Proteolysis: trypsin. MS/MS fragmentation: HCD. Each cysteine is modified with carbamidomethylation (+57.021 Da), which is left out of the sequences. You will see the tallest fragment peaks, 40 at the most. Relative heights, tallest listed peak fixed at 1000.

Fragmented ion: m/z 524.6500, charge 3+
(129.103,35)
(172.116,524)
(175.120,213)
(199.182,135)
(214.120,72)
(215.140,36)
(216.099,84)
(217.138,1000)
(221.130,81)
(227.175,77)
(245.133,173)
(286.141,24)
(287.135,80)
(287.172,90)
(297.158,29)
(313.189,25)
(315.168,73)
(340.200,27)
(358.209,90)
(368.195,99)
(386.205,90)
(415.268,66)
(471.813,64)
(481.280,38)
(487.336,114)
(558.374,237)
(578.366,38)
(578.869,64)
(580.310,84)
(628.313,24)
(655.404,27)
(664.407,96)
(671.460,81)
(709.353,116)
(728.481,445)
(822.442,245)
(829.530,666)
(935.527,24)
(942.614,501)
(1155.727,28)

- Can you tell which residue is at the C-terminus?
  Arginine, i.e. R.

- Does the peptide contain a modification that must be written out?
  None to report.

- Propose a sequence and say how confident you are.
  MIATGGVITGLAALKR (99%)

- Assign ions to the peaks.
  a2+ = 217.138; y8+ = 829.530; y9+ = 942.614; y7+ = 728.481; y5+ = 558.374; y1+ = 175.120; b2+ = 245.133; y4+ = 487.336; y14++ = 664.407; int TGG = 216.099; y6+ = 671.460; int ATGG = 287.135; int TGGV = 315.168; int GGV = 214.120; y8++ = 415.268; y9++ = 471.813; y12++ = 578.366; int IT = 215.140; y12+ = 1155.727; y14-H2O++ = 655.404; int GLAA = 313.189

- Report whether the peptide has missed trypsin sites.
  The count is 1, after K15.

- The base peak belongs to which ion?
  Identity of m/z 217.138: a2+ - the first 2 residues (MI), charge 1+, minus CO.